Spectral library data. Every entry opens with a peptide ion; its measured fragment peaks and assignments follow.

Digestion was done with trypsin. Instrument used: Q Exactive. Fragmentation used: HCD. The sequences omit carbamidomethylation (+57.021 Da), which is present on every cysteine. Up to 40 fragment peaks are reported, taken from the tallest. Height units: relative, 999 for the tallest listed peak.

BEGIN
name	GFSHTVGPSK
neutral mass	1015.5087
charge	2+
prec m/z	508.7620
m/e,Intensity,Ion
72.08,120,imm. V
74.06,96,imm. T
84.08,478,imm. K-17
102.06,95,
104.60,72,
110.07,467,imm. H
119.08,210,
120.08,407,imm. F
129.10,424,y1-18
130.09,427,y1-17
141.81,70,
147.11,434,y1
177.10,999,a2
205.10,343,b2
216.13,105,y2-18
225.10,275,int(SH)
234.14,186,y2
272.74,115,
300.19,99,
326.15,168,int(SHT)
331.20,175,y3
354.19,141,y7-18(2+)
362.08,86,
363.20,244,y7(2+)
388.22,516,y4
389.22,68,
397.71,320,y8-18(2+)
406.72,373,y8(2+)
429.19,123,b4
487.29,183,y5
499.76,159,p-18(2+)
530.24,104,b5
588.34,485,y6
629.30,87,b6
686.32,147,b7
725.39,104,y7
812.43,314,y8
END
P(correct): 0.99

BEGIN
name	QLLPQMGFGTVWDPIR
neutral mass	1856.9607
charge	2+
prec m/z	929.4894
m/e,Intensity,Ion
175.12,85,y1
183.15,39,
196.14,78,
197.13,129,
198.12,59,int(PQ-28)
214.15,381,a2
224.14,168,b2-18
225.12,68,b2-17
226.12,432,int(PQ)
242.15,486,b2
337.22,131,b3-18
338.21,103,b3-17
339.21,49,int(LPQ)
355.23,469,b3
357.16,112,int(PQM)
368.23,53,y3-17
385.26,999,y3
414.18,54,int(PQMG)
500.28,74,y4
561.25,39,int(PQMGF)
686.36,114,y5
743.86,59,y13-17(2+)
752.37,238,y13(2+)
785.43,68,y6
809.42,51,
886.48,45,y7
920.48,75,p-18(2+)
920.98,96,p-17(2+)
943.50,221,y8
945.52,38,
1090.57,110,y9
1119.49,77,
1147.59,419,y10
1157.64,45,
1278.63,318,y11
1389.67,42,y12-17
1406.70,54,y12
1407.69,57,y12 isotope
1503.74,908,y13
1616.82,82,y14
END
P(correct): 0.99

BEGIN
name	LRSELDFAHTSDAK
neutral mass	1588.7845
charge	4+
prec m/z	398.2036
m/e,Intensity,Ion
110.07,504,imm. H
120.08,301,imm. F
129.10,284,y1-18
130.09,145,y1-17
147.11,206,y1
175.12,147,
209.10,137,int(AH)
218.15,653,y2
235.11,299,int(DF-28)
253.17,343,b2-17
263.10,111,int(DF)
270.19,166,b2
277.18,180,
286.18,137,
329.66,126,y6(2+)
345.19,80,
346.68,95,
356.17,86,y7-18(2+)
357.22,107,b3
363.21,121,
365.18,151,y7(2+)
391.21,244,
420.21,85,y4
423.16,110,
438.71,112,y8(2+)
441.17,171,int(HTSD)
452.72,165,
456.23,655,
458.27,410,a4
486.27,999,b4
494.20,81,
496.23,150,y9(2+)
512.21,127,
514.23,94,
521.26,245,y5
658.31,196,y6
659.29,103,
729.35,113,y7
774.31,151,
904.44,88,
END
P(correct): 0.99